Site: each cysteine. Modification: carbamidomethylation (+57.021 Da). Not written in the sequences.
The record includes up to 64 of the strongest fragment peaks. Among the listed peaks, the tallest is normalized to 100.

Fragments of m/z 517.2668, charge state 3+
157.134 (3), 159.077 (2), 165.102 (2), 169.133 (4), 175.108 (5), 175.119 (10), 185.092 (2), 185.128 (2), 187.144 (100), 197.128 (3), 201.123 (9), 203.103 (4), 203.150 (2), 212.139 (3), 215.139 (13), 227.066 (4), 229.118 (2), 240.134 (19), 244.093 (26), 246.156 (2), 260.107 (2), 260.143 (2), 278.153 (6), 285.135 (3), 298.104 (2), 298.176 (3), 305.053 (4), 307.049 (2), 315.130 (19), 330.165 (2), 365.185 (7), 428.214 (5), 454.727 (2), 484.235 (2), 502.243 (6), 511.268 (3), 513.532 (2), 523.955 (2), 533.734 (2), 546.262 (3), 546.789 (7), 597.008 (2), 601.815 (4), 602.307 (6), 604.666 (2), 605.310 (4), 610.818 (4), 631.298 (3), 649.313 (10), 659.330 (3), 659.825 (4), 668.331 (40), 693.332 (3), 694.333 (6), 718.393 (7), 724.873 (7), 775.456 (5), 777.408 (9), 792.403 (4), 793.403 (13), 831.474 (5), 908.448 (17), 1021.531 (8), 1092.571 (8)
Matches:
* TLDQAIMKFHSMK: 99%
Modified residues: none
Molecular formula: C68H112N18O19S2
Mass error: -0.4 ppm
Intensity explained: 72%
Bonds covered: 11 of 12
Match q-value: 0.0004
Organism: Homo sapiens
Peak assignments: 187.144 a2, 668.331 y11++, 244.093 internal DQ, 315.130 internal DQA, 908.448 y7, 215.139 b2, 649.313 y5, 201.123 internal LD-CO, 777.408 y6, 1092.571 y9, 1021.531 y8, 724.873 y12++, 365.185 y3, 546.789 y9++, 502.243 y4, 602.307 y10-NH3++, 278.153 y2, 428.214 internal LDQA, 610.818 y10++, 601.815 y10-H2O++, 511.268 y8++, 197.128 b2-H2O, 693.332 b12-H2O++, 659.330 y11-H2O++, 285.135 internal FH, 157.134 internal AI-CO, 631.298 y5-H2O, 229.118 internal LD, 330.165 b3, 185.128 internal AI, 260.143 y2-H2O, 454.727 y7++, 484.235 y4-H2O

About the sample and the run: The sample was prepared from Homo sapiens. Recorded for this sample: material: purified recombinant MRN complex with ATM and DNA; strain: Expi293F (expression host); treatment: BS3 crosslinking with 80 bp dsDNA, ATP and ATM; extract: in-gel trypsin digest. Protein digestion was performed with trypsin. The mass spectrometer used for acquisition was Orbitrap Exploris 480. Processing: isotope clusters collapsed and converted to charge 1; other peaks left as measured.